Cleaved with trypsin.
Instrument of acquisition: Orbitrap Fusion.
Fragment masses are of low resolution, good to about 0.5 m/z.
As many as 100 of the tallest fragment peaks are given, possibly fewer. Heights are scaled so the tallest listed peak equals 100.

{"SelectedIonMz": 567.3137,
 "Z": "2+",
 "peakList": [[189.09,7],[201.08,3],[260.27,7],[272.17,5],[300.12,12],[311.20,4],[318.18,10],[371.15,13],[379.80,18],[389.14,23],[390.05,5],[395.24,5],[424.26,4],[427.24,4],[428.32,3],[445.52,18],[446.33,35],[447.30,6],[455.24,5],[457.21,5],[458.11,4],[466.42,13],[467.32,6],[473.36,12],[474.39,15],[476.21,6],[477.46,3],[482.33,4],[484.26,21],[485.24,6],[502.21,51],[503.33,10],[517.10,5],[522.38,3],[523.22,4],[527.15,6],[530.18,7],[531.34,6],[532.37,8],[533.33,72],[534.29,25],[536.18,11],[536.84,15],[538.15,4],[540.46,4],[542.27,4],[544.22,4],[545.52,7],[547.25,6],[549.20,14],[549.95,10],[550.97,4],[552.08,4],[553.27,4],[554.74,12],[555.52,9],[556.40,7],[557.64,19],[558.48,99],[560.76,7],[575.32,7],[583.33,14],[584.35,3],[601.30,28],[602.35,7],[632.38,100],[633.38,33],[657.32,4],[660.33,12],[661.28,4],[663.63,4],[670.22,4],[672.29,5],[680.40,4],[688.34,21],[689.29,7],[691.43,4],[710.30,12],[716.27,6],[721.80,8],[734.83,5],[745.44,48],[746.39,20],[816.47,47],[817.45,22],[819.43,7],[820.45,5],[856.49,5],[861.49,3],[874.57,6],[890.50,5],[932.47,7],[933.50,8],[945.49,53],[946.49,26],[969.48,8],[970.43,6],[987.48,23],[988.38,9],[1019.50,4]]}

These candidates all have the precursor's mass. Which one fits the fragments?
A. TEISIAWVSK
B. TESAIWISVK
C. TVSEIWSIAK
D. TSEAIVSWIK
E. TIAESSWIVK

Select D (TSEAIVSWIK).

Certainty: 0.99
Peak annotations: 260.27 y2, 446.33 y3, 533.33 y4, 632.38 y5, 745.44 y6, 816.47 y7, 945.49 y8, 473.36 y8^2, 189.09 b2, 318.18 b3, 389.14 b4, 502.21 b5, 601.30 b6, 688.34 b7, 987.48 b9, 300.12 b3-H2O, 371.15 b4-H2O, 484.26 b5-H2O, 583.33 b6-H2O, 856.49 b8-H2O, 969.48 b9-H2O, 660.33 a7, 558.48 precursor-H2O^2, 390.05 b4 13C, 447.30 y3 13C, 485.24 b5-H2O 13C, 503.33 b5 13C, 534.29 y4 13C, 584.35 b6-H2O 13C, 602.35 b6 13C, 633.38 y5 13C, 689.29 b7 13C, 746.39 y6 13C, 817.45 y7 13C, 946.49 y8 13C, 970.43 b9-H2O 13C, 988.38 b9 13C